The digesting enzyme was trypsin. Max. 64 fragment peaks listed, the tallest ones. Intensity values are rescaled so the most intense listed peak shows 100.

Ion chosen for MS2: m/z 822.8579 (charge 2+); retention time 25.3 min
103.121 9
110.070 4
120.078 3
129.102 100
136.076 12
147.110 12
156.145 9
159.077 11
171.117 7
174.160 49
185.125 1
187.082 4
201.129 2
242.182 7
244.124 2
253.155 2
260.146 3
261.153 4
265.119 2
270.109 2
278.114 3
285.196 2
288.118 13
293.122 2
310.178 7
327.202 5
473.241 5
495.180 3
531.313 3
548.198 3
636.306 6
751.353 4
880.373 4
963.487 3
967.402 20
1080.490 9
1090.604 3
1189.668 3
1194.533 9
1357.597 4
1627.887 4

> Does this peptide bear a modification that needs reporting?
None.

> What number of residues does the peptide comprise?
The peptide is 13 residues long.

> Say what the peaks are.
310.178 y2+ +YK, 473.241 y3+ +Y, 636.306 y4+ +Y, 880.373 y6+ +ED, 967.402 y7+ +S, 1080.490 y8+ +L, 1194.533 y9+ +N, 1357.597 y10+ +Y, 159.077 b2+ +TG, 288.118 b3+ +E, 129.102 y1-H2O+, 270.109 b3-H2O+, 548.198 b5-NH3+, 136.076 immonium Y

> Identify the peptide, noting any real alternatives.
TGEYNLSEDYYYK
Estimated probability: 99%
Alternatives: none

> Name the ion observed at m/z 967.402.
At m/z 967.402 the ion is y7+, which denotes the last 7 residues (SEDYYYK), charge 1+.

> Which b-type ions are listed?
b2 and b3.